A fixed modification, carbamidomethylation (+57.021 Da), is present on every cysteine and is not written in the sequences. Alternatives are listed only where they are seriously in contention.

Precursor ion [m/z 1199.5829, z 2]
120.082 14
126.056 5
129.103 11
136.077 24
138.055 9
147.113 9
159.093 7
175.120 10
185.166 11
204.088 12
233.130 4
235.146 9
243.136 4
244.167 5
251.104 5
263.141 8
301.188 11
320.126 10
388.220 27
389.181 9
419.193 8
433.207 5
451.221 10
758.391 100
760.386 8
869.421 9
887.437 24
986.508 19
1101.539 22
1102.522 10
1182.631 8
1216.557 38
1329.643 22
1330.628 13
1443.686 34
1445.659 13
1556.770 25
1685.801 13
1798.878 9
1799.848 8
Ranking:
1) VYSSYLELNLDDVEPCISGPK (99%)
Modified residues: only the fixed ones
Chemical formula: C106H164N24O37S
Error: +4.3 ppm
Explained intensity: 74%
Bonds covered: 15 of 20
Observed mass: 2397.151 Da
Order not fixed by the main ion series: V1-Y2, S3-Y5, P15-I17
Assigned peaks:
147.113	y1
244.167	y2
301.188	y3
388.220	y4
758.391	y7
887.437	y8
986.508	y9
1101.539	y10
1216.557	y11
1329.643	y12
1443.686	y13
1556.770	y14
1685.801	y15
1798.878	y16
263.141	b2
129.103	y1-H2O
869.421	y8-H2O
419.193	b4-H2O
235.146	a2
243.136	internal-LE
251.104	internal-YS
451.221	internal-SSYL
136.077	immonium Y

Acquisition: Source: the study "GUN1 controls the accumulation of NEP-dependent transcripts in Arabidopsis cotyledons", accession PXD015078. Origin (species): Arabidopsis thaliana. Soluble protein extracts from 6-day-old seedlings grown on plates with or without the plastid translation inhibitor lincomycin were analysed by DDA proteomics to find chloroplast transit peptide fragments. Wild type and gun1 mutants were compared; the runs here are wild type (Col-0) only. Sample details: strain: Col-0; genotype: wild type; material: seedlings (cotyledons); treatment: lincomycin; time: 6 days after sowing; extract: soluble protein fraction. Proteins were digested with trypsin. Source instrument: Q Exactive.